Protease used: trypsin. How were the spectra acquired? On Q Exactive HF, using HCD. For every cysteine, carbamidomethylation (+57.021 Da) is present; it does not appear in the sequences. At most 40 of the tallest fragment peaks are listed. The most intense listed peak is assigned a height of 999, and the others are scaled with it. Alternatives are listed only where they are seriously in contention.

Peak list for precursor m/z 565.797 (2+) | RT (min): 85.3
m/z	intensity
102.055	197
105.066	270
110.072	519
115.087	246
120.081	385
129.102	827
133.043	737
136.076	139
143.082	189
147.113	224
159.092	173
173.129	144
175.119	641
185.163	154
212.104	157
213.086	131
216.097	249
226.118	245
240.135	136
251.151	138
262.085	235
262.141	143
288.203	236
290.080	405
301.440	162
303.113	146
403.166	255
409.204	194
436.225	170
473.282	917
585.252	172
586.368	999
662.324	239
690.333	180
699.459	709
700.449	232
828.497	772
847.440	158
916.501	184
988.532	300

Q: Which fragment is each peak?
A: {"y1": 175.119, "y2": 288.203, "y4": 473.282, "y5": 586.368, "y6": 699.459, "y7": 828.497, "y8": 988.532, "b2": 143.082, "b3": 303.113, "a2": 115.087, "int. CE-CO": 262.085, "int. CE": 290.080, "int. CEL": 403.166, "imm E": 102.055, "imm C(cam)": 133.043}

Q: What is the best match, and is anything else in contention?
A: AACELLGQLR (confidence 0.90)

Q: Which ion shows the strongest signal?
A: The peak at m/z 586.368 belongs to y5, i.e. the last 5 residues (LGQLR), charge 1+.